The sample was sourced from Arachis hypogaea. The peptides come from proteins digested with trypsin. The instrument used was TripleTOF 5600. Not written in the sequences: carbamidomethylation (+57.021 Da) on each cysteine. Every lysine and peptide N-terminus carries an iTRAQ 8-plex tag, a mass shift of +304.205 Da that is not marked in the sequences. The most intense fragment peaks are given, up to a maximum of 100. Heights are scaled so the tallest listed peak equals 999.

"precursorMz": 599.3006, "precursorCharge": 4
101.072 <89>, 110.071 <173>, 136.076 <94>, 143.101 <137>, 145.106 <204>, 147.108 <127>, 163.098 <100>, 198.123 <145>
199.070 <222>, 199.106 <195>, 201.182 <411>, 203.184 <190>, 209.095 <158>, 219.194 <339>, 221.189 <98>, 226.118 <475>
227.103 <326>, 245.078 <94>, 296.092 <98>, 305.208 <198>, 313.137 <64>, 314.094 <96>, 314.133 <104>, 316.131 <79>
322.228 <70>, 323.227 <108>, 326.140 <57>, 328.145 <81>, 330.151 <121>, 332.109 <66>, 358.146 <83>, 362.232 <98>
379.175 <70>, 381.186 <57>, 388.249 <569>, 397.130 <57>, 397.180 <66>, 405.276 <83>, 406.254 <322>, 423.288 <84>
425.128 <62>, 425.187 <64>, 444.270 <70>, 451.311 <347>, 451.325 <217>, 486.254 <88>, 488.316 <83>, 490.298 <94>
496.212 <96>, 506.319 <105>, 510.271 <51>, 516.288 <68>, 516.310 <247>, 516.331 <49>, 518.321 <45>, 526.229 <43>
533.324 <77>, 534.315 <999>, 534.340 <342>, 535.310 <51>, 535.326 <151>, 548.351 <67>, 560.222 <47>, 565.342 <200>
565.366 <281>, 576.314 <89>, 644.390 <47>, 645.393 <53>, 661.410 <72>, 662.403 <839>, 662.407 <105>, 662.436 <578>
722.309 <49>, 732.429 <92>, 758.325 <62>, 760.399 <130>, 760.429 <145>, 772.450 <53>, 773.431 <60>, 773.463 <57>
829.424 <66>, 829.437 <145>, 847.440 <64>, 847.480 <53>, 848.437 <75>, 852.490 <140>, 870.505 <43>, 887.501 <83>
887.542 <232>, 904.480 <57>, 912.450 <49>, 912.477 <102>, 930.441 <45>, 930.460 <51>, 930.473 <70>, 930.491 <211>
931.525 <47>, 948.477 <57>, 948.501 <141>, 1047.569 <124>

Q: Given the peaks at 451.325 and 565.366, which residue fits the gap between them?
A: Spacing 114.041 -> asparagine (N), residue mass 114.043.

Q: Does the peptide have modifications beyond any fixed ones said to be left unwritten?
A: Nope.

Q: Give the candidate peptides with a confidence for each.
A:
1. TQPESTVEDSEPQPNK (almost certain, 99%)

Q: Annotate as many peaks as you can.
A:
  534.315 b_2
  406.254 b_1
  565.366 y_2
  516.310 b_2-H2O
  887.542 y_5
  451.325 y_1
  930.491 b_6-H2O
  535.326 b_2 isotope
  760.429 b_4
  829.437 b_5-H2O
  948.501 b_6
  1047.569 b_7
  506.319 a_2
  662.407 y_3
  314.133 internal PES
  732.429 a_4
  101.072 Q immonium
  444.270 y_5++
  548.351 y_2-NH3
  332.109 internal EDS
  847.440 b_5
  773.431 y_4-NH3
  645.393 y_3-NH3
  535.310 b_2 isotope
  870.505 y_5-NH3

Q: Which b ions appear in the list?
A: b1, b2, b4, b5, b6 and b7.

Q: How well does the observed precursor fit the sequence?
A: theoretical_mz=599.3116; error=-18.3 ppm.

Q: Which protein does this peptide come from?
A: BED-type domain-containing protein (Ahy_A01g001245, A0A445EMG9), residues 79 to 94 (shared; other genes: 1).